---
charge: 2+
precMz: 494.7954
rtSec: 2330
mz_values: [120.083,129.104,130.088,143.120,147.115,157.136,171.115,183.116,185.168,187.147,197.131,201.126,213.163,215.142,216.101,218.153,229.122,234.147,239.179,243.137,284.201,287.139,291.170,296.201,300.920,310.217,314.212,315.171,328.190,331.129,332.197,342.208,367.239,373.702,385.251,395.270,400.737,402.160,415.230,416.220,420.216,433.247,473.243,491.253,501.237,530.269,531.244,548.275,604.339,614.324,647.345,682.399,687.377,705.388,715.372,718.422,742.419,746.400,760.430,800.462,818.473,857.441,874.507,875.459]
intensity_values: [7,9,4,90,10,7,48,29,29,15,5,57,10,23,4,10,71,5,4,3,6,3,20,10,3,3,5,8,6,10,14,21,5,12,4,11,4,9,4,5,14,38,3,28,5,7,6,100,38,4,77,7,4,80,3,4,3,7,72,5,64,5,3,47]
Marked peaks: 147.115: y1; 234.147: y2; 291.170: y3; 420.216: y4; 491.253: y5; 604.339: y6; 705.388: y7; 818.473: y8; 171.115: b2; 284.201: b3; 385.251: b4; 129.104: y1-H2O; 130.088: y1-NH3; 473.243: y5-H2O; 687.377: y7-H2O; 800.462: y8-H2O; 400.737: y8-H2O++; 367.239: b4-H2O; 143.120: a2; 296.201: internal-VIT-H2O; 314.212: internal-VIT
Putative IDs:
  AVITLAEGSK: 0.99
Modifications: none
Elemental formula: C43H77N11O15
Theoretical neutral mass: 987.5601 Da
Precursor mass error: +16.4 ppm
Measured neutral mass: 987.576 Da

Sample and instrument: Sample conditions: material: bacterial cells; medium: meat simulation medium; time: exponential growth phase. Proteins were subjected to digestion with trypsin. The fragmentation method was HCD, and the measurements were made on Q Exactive HF-X.